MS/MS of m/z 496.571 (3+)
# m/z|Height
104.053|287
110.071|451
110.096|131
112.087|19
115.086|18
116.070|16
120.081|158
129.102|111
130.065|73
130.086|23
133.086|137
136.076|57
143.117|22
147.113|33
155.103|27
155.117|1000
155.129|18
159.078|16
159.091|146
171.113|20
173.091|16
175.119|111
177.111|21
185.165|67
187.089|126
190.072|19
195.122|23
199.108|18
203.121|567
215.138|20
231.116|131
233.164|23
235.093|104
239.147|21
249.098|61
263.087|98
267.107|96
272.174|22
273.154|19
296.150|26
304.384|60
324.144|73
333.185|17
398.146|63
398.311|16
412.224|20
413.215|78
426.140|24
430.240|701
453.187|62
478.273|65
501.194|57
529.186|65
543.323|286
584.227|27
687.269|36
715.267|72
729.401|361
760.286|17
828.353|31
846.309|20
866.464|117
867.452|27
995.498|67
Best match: VMMMEHWIPTGR
Assignment confidence: very high
Next best: n/a
Matched intensity: 61% | Protein match: FAD-binding PCMH-type domain-containing protein (PCOR1329_LOCUS17211, A0ABN9R364) | Measured neutral mass: 1486.691 Da | Order not fixed by the main ion series: V1-M2, T10-G11
Interpreted peaks: 430.240 = y4, 203.121 = a2, 110.071 = H immonium, 729.401 = y6, 104.053 = M immonium, 543.323 = y5, 159.091 = W immonium, 231.116 = b2, 866.464 = y7, 175.119 = y1, 235.093 = internal-MM-CO, 263.087 = internal-MM, 267.107 = internal-EH, 413.215 = y4-NH3, 324.144 = internal-HW, 995.498 = y8, 529.186 = internal-MMEH, 398.146 = internal-MEH, 453.187 = internal-EHW, 249.098 = internal-EH-H2O, 584.227 = internal-MEHW, 296.150 = internal-HW-CO, 412.224 = y4-H2O, 171.113 = internal-PT-CO, 112.087 = R-NH3 immonium, 199.108 = internal-PT, 333.185 = y3

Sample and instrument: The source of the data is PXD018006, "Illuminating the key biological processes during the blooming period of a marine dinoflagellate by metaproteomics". In terms of species, the sample is from Prorocentrum donghaiense. Metaproteomic comparison of field-collected cells of the bloom-forming marine dinoflagellate Prorocentrum donghaiense at non-bloom, mid-bloom and late-bloom stages, asking how high biomass growth is sustained under low CO2 and inorganic nutrients. The deposited runs appear to be high-pH fractions of peptide samples. Sample conditions: material: cells (field phytoplankton); setting: coastal sea, dinoflagellate bloom area; extract: tryptic peptides, high-pH reversed-phase fraction. Digestion of the proteins employed trypsin. Data were collected with HCD fragmentation on Q Exactive HF.